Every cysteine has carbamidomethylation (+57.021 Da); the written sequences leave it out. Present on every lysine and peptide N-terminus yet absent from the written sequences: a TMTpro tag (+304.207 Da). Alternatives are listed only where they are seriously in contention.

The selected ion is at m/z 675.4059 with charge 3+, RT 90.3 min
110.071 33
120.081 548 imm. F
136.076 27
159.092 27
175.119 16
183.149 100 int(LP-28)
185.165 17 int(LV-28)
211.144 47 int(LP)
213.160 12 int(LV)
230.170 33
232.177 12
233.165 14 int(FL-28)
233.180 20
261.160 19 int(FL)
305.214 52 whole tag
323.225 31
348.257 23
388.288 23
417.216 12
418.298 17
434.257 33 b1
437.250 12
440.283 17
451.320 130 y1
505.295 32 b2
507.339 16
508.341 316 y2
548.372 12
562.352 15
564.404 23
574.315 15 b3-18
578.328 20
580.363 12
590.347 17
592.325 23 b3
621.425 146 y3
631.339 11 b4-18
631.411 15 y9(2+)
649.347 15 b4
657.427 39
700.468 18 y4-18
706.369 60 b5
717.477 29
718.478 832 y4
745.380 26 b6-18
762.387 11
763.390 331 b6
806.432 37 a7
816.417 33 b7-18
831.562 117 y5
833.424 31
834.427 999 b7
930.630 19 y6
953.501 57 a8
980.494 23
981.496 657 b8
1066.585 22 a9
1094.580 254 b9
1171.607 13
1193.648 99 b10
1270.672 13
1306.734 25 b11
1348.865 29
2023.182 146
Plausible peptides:
* EASGGGAFLVLPLGK, very high, 99%
PTMs: only the fixed ones
Elemental formula: C81[13C]14H156N18[15N]4O25
Error: -0.2 ppm
Share of listed intensity explained: 87%
Bond coverage: 14 of 14
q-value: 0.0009
From protein: Coronin-1A (Coro1a, Q91ZN1)
Position in protein: 52-66
Observed mass: 2023.196 Da
Order not shown by the fragments: none

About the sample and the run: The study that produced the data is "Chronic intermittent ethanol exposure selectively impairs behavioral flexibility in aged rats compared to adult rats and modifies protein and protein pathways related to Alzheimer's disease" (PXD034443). The origin of the sample is Rattus norvegicus. Digestion protease: trypsin. The peptides were measured on Q Exactive HF.